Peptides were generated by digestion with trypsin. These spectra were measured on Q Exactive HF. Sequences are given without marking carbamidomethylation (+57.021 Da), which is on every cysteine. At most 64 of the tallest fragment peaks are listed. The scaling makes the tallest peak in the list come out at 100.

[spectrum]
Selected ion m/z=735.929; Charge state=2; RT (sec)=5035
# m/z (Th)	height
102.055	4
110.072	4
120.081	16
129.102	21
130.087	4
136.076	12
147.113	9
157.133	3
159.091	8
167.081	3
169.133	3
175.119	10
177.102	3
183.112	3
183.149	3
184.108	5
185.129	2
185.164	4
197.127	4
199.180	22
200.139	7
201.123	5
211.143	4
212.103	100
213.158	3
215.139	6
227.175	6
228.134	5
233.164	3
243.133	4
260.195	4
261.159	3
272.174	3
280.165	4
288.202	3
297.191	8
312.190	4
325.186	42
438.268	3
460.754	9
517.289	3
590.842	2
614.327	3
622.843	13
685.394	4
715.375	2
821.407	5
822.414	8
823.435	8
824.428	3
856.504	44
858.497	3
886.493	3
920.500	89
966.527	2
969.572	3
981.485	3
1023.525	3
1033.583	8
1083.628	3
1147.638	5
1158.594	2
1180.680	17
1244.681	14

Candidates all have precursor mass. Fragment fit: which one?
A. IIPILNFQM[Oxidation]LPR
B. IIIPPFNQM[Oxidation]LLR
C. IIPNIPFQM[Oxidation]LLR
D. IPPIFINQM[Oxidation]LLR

Best fit: C

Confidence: very strong
Assigned peaks: 175.119 y1, 288.202 y2, 920.500 y7, 460.754 y7(2+), 1033.583 y8, 517.289 y8(2+), 1147.638 y9, 1244.681 y10, 622.843 y10(2+), 227.175 b2, 438.268 b4, 856.504 y7-CH4SO, 1083.628 y9-CH4SO, 1180.680 y10-CH4SO, 590.842 y10-CH4SO(2+), 614.327 y10-NH3(2+), 199.180 a2, 325.186 internal IPN, 120.081 imm. F